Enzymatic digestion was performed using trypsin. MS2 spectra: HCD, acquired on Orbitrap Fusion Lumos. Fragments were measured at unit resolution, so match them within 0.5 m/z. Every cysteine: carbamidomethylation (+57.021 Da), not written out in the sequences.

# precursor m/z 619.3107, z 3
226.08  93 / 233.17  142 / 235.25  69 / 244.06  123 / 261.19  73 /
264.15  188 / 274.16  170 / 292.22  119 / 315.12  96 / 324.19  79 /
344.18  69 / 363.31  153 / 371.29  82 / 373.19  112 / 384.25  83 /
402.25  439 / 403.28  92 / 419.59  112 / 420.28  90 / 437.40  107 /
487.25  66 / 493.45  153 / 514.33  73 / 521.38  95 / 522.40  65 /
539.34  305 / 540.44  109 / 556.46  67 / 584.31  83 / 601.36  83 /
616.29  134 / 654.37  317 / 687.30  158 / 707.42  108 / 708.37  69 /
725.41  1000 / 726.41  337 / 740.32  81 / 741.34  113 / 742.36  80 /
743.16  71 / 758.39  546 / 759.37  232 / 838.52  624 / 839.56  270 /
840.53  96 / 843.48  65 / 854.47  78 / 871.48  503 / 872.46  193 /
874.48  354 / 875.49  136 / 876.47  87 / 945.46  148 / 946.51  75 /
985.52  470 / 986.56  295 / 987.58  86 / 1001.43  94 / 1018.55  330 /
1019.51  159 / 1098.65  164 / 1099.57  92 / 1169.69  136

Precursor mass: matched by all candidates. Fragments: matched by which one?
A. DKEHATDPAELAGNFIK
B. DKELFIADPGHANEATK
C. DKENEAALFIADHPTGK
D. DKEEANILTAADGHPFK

Candidate C, DKENEAALFIADHPTGK.

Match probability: 99%
Annotated peaks: 226.08 -> b2-H2O+ | 244.06 -> b2+ or b4++ | 344.18 -> b6++ | 363.31 -> y7++ | 373.19 -> b3+ | 384.25 -> y4-H2O+ | 402.25 -> y4+ | 403.28 -> y4+ M+1 | 487.25 -> b4+ | 493.45 -> y9++ | 521.38 -> y5-H2O+ | 539.34 -> y5+ | 540.44 -> y5+ M+1 | 616.29 -> b5+ | 654.37 -> y6+ | 687.30 -> b6+ | 707.42 -> y7-H2O+ | 725.41 -> y7+ | 726.41 -> y7+ M+1 | 740.32 -> b7-H2O+ | 741.34 -> b7-NH3+ | 758.39 -> b7+ | 759.37 -> b7+ M+1 | 838.52 -> y8+ | 839.56 -> y8+ M+1 | 843.48 -> a8+ | 854.47 -> b8-NH3+ | 871.48 -> b8+ | 872.46 -> b8+ M+1 | 985.52 -> y9+ | 986.56 -> y9+ M+1 | 1018.55 -> b9+ | 1019.51 -> b9+ M+1 | 1098.65 -> y10+ | 1099.57 -> y10+ M+1 | 1169.69 -> y11+